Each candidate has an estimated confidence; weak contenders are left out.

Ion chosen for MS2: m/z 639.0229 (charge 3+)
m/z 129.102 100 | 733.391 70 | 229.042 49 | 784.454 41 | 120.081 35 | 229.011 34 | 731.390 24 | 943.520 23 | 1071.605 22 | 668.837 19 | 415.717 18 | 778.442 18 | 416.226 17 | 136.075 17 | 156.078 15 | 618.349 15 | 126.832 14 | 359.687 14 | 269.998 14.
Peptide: KQTFIDPLQLLQDKDL (confidence 0.90)
Theoretical neutral mass: 1914.0462 Da | Precursor error: +0.3 ppm | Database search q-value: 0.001 | From protein: Endophilin-A3 (SH3GL3, Q99963) | Location: 136-151 | Protein's organism: Homo sapiens | Measured neutral mass: 1914.047 Da | Order taken from the database: K1-I5, Q9-L10, L11-L16
Peak labels:
b2-H2O++: 120.081
b7++: 415.717
b5: 618.349
y6: 731.390
b6: 733.391
b8: 943.520

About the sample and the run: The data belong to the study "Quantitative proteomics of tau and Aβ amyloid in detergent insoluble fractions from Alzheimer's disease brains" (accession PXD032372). The sample comes from Homo sapiens. Sample conditions: material: frontal cortex; clinical group: Alzheimer's disease. The digesting enzyme was Lys-N. Mass spectrometer: Orbitrap Eclipse. Fragmentation method: HCD.